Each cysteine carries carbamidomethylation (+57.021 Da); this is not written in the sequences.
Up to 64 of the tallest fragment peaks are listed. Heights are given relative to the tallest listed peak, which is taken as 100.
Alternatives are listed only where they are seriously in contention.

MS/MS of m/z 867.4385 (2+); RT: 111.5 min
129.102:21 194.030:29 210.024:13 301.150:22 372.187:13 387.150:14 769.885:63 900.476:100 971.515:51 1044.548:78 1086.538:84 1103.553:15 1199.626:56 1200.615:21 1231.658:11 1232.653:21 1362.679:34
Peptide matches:
1) ATGAAYLDAPVSGGEVGAK, 0.90
Chemical formula: C75H120N20O27; Share of listed intensity explained: 59%; Bonds covered: 6 of 18; Species: Pseudomonas putida; Order taken from the database: A1-A4, P10-K19
Assignments:
- 129.102: y1-H2O
- 301.150: b4
- 372.187: b5
- 900.476: y10
- 971.515: y11
- 1086.538: y12
- 1199.626: y13
- 1362.679: y14

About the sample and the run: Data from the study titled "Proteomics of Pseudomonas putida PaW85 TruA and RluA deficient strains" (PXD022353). Origin (species): Pseudomonas putida KT2440. The sample: strain: PaW85 (KT2440 isogenic); material: whole cells; genotype: wild type; medium: M9 glucose + casamino acids; time: mid-log phase. For digestion, trypsin was used. Run on LTQ Orbitrap XL.